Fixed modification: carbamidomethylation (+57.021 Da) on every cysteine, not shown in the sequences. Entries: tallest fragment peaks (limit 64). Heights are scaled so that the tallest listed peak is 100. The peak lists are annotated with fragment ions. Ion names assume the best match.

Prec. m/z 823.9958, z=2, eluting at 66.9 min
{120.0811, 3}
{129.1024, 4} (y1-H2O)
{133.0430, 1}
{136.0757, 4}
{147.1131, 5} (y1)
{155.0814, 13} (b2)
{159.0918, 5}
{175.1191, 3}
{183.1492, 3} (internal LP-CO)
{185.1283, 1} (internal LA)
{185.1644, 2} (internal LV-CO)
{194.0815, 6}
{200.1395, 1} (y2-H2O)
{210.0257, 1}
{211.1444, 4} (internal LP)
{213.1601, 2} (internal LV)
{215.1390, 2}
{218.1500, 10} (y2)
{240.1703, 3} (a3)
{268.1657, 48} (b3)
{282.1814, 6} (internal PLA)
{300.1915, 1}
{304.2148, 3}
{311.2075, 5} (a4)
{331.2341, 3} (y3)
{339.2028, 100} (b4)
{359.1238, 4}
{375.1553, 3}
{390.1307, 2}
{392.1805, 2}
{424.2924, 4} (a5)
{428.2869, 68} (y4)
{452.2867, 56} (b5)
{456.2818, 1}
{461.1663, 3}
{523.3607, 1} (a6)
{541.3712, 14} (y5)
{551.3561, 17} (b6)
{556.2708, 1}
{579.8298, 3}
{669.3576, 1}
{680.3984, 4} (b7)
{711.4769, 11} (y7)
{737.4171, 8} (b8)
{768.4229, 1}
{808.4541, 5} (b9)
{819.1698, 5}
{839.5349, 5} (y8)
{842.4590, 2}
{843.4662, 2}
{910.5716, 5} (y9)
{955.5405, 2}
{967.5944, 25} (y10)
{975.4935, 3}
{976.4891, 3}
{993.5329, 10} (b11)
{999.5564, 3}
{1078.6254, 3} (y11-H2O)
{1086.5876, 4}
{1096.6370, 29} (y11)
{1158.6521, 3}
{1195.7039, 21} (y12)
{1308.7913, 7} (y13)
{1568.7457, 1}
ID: (+26.02)-AGLALVEGAQGLLPLAK, 90%
PTMs: an acetaldehyde adduct on the N-terminus
Matched intensity: 86%
Cleavages seen: 15 of 16
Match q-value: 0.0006
Source protein: Uracil phosphoribosyltransferase (upp, P72753)
Protein positions: 85-101
Measured neutral mass: 1645.977 Da
Order not shown by the fragments: A1-G2

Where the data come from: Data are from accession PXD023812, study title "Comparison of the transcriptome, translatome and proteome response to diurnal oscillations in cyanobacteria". Organism(s): Synechocystis sp. PCC 6803 substr. GT-I. Recorded for this sample: strain: PCC 6803 substrain GT-I; material: cells; medium: BG-11; setting: turbidostat photobioreactor, artificial day-night light regime, 7% CO2. The protease used was trypsin. These are HCD spectra acquired on Q Exactive HF.